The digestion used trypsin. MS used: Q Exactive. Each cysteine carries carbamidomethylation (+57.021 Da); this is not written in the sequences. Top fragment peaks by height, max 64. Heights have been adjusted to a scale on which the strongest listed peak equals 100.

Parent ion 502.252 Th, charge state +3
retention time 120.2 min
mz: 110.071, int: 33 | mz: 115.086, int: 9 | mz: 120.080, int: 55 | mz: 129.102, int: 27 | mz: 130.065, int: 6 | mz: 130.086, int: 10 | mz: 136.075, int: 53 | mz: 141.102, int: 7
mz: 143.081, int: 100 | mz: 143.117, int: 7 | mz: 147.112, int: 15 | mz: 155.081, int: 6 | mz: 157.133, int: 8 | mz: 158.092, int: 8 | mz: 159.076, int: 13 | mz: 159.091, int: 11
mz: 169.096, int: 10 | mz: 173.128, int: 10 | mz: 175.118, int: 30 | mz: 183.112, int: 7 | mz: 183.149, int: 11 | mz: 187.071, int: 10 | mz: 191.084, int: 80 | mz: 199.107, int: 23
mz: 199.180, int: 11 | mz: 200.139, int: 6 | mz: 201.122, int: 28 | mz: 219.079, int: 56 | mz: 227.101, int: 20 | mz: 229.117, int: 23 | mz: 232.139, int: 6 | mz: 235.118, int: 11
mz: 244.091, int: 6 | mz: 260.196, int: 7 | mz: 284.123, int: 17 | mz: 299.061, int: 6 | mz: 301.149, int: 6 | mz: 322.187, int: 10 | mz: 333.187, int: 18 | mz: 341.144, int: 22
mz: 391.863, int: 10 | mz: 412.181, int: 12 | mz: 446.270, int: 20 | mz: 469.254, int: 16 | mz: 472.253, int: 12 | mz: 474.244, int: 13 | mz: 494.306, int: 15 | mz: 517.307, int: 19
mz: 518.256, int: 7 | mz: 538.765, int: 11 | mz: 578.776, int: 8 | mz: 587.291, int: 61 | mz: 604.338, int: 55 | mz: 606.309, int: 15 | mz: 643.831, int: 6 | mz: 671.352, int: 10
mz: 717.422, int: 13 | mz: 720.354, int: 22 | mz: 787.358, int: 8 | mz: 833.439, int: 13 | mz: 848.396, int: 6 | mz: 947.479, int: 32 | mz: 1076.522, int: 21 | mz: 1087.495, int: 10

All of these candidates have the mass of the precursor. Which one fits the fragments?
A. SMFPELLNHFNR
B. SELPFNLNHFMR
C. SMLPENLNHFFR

SMLPENLNHFFR, option C.

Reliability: 99%
Fragment assignments:
110.071,Imm-H
120.080,Imm-F
158.092,y(1)-17
175.118,y(1)
191.084,a(2)
199.107,internal PE-28
219.079,b(2)
227.101,internal PE
244.091,internal EN
322.187,y(2)
341.144,internal PEN
391.863,y(9)^3
469.254,y(3)
474.244,y(7)^2
538.765,y(8)^2
578.776,y(9)-17^2
587.291,y(9)^2
606.309,y(4)
643.831,y(10)^2
720.354,y(5)
833.439,y(6)
947.479,y(7)
1076.522,y(8)